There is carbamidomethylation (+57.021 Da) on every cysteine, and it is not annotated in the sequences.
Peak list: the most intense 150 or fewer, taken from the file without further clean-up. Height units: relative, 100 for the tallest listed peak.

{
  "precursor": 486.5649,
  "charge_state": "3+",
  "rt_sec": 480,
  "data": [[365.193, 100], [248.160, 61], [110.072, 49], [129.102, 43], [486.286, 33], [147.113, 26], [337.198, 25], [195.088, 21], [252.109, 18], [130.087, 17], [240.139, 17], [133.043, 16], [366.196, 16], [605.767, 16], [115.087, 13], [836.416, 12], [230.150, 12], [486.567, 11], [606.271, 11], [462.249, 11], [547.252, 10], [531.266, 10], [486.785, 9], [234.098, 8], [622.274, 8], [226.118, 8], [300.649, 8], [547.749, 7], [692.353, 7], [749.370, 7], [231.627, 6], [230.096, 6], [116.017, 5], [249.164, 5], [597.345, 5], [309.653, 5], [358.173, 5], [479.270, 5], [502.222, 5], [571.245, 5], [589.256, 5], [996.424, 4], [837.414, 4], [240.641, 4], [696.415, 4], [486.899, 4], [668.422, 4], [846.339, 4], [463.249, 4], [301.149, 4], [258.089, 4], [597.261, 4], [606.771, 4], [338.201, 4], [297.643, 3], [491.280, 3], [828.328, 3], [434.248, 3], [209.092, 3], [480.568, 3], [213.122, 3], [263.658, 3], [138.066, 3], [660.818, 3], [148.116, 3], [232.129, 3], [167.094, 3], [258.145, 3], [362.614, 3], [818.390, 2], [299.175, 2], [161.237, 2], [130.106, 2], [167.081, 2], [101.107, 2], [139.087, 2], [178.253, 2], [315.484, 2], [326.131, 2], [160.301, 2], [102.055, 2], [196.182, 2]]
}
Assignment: HGGLPCSGSNKDTK
P(correct): 0.99
Elemental formula: C58H96N20O22S; Calculated mass: 1456.6729 Da; Precursor error: -0.0 ppm; Taxon: Salmo salar; Neutral mass: 1456.673 Da; Stretches of unproven order: S9-N10, K11-D12
Annotation:
101.11: imm(K)
110.07: imm(H)
129.10: y1-H2O
130.09: y1-NH3
130.11: y1-H2O isotope
133.04: imm(C(cam))
147.11: y1
148.12: y1 isotope
167.09: a2
195.09: b2
230.10: int PC-CO
230.15: y2-H2O
231.63: b5 2+
232.13: b5 2+ isotope
234.10: b3-H2O
248.16: y2
249.16: y2 isotope
252.11: b3
258.09: int PC
337.20: a4
338.20: a4 isotope
358.17: int NKD
365.19: b4
366.20: b4 isotope
434.25: a5
462.25: b5
463.25: b5 isotope
480.57: prec-H2O 3+
486.57: prec 3+
486.90: prec 3+ isotope
491.28: y4
547.25: y10 2+
547.75: y10 2+ isotope
597.26: b12-NH3 2+
605.77: b12 2+
606.27: b12 2+ isotope
606.77: b12 2+ 2nd isotope
622.27: b6
660.82: y13 2+
692.35: y6
749.37: y7
818.39: y8-H2O
836.42: y8
837.41: y8 isotope
996.42: y9

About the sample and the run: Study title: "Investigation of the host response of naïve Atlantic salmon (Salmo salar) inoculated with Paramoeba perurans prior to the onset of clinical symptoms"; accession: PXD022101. The sample material stems from Salmo salar. Sample conditions: material: blood serum. The digest was prepared with trypsin. Instrument: Q Exactive; fragmentation: HCD.